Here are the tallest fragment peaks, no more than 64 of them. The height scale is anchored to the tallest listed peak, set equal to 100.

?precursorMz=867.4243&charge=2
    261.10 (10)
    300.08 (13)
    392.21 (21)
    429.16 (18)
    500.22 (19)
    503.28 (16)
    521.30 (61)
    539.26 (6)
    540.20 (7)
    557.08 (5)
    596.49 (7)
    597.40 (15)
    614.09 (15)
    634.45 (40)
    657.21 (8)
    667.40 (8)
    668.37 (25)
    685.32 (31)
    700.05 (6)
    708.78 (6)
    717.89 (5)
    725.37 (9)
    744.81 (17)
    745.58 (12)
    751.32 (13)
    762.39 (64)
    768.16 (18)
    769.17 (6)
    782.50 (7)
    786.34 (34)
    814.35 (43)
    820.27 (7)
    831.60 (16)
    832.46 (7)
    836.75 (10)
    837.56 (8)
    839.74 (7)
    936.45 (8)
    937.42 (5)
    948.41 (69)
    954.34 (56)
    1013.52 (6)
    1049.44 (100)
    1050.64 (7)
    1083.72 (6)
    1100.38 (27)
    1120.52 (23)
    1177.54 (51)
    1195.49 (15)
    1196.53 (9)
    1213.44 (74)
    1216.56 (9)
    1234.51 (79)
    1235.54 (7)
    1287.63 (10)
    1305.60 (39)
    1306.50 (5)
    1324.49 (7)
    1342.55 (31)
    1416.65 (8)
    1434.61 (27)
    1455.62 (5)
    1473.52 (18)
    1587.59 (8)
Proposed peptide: [Carbamidomethyl]-LEEAGGATSVQIEMNK - 0.85
Modified residues: carbamidomethylation on the N-terminus
Chemical formula: C71H120N20O28S
Theoretical neutral mass: 1732.8302 Da
Intensity explained: 82%
Bonds covered: 14 of 15
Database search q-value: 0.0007
Precursor neutral mass: 1732.834 Da
Peak annotations:
261.10 → y2+
300.08 → b2+
392.21 → y3+
429.16 → b3+
500.22 → b4+
503.28 → y4-H2O+
521.30 → y4+
539.26 → b5-H2O+
540.20 → b5-NH3+
557.08 → b5+
614.09 → b6+
634.45 → y5+
657.21 → a7+
667.40 → b7-H2O+
685.32 → b7+
708.78 → y14-H2O++
717.89 → y14++
762.39 → y6+
768.16 → b8-H2O+
769.17 → b8-H2O+ M+1
782.50 → y15++
786.34 → b8+
948.41 → y8+
954.34 → b10-H2O+
1049.44 → y9+
1100.38 → b11+
1120.52 → y10+
1177.54 → y11+
1195.49 → b12-H2O+
1213.44 → b12+
1216.56 → y12-H2O+
1234.51 → y12+
1235.54 → y12+ M+1
1287.63 → y13-H2O+
1305.60 → y13+
1306.50 → y13+ M+1
1324.49 → b13-H2O+
1342.55 → b13+
1416.65 → y14-H2O+
1434.61 → y14+
1455.62 → b14-H2O+
1473.52 → b14+
1587.59 → b15+

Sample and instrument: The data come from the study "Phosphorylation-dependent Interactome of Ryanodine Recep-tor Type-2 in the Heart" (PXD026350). The sample under study is from Mus musculus. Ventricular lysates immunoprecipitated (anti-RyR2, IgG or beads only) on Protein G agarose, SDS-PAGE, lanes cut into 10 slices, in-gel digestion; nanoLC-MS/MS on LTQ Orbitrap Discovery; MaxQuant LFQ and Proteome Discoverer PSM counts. Experimental condition: material: heart ventricle lysate; treatment: anti-RyR2 antibody. Enzyme used for proteolysis: trypsin. Setup: LTQ Orbitrap Discovery, CID. Fragments were measured at unit resolution, so match them within 0.5 m/z.